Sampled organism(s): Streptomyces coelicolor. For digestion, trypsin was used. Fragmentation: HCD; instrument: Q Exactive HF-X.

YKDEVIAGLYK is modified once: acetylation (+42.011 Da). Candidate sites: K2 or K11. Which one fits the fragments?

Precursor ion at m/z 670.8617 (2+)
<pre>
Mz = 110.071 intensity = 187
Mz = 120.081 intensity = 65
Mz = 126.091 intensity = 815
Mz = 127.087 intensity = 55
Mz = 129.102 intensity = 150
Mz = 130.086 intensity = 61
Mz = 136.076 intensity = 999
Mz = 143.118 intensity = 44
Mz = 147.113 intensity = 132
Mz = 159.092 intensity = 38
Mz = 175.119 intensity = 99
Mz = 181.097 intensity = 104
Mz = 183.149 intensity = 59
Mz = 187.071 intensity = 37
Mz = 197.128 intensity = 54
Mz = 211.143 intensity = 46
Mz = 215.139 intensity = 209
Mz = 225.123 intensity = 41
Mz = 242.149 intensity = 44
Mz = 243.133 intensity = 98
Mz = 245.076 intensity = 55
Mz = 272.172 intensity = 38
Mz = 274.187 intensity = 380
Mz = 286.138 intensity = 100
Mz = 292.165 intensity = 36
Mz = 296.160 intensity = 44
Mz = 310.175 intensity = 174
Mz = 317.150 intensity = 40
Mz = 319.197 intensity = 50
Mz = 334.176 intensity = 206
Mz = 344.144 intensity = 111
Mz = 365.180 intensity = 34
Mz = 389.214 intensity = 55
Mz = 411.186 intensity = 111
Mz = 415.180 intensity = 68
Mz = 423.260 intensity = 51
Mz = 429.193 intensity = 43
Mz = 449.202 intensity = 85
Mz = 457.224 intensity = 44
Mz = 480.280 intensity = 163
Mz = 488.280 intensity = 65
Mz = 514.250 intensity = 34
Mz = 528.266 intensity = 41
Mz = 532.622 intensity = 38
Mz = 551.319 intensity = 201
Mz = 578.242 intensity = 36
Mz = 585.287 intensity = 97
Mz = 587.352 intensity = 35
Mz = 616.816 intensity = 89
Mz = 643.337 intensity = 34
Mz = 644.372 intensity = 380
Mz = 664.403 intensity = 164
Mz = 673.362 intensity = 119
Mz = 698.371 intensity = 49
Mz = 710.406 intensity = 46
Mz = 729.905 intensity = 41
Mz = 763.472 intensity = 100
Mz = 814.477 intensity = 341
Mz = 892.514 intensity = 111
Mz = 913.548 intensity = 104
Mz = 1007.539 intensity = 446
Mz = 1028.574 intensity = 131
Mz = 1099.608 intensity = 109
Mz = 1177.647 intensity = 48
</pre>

The assignment to K2 agrees with b2+ at 334.176, y5+ at 551.319 and y9+ at 1007.539, while the assignment to K11 does not. Assigned site K2: YK(+42.01)DEVIAGLYK.

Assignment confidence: 99%
Explained peaks: imm K(ac)-NH3 126.091, y1-H2O+ 129.102, y1-NH3+ 130.086, imm Y 136.076, imm K(ac) 143.118, y1+ 147.113, internal-IAG 242.149, y2-H2O+ 292.165, y2+ 310.175, b2-NH3+ 317.150, b2+ 334.176, internal-DEV 344.144, internal-K(+42.01)DE 415.180, y3+ 423.260, b3+ 449.202, y4+ 480.280, internal-K(+42.01)DEV 514.250, y5+ 551.319, b4+ 578.242, y6+ 664.403, y7+ 763.472, y8+ 892.514, y9+ 1007.539, y10+ 1177.647